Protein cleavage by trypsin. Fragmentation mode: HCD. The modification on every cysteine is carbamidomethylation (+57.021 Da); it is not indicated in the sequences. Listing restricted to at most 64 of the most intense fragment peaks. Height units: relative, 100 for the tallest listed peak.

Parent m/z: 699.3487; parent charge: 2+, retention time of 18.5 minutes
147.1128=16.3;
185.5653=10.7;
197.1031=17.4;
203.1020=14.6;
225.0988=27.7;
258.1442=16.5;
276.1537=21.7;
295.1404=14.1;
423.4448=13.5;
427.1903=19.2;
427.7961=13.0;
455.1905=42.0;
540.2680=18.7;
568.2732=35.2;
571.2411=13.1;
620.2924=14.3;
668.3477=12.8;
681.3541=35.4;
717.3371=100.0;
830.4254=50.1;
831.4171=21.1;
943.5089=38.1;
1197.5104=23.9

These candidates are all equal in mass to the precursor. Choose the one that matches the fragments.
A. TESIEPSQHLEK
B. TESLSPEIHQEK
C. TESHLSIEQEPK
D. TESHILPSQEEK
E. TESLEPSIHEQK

Option: D; peptide: TESHILPSQEEK. Matches among the b and y ions: 2 for A, 2 for B, 5 for C, 9 for D and 1 for E.

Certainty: 0.99
What each peak is:
147.1128,y1+
197.1031,int. SH-CO
203.1020,a2+
225.0988,int. SH
258.1442,y2-H2O+
276.1537,y2+
427.1903,a4+
455.1905,b4+
568.2732,b5+
620.2924,y5+
681.3541,b6+
717.3371,y6+
830.4254,y7+
943.5089,y8+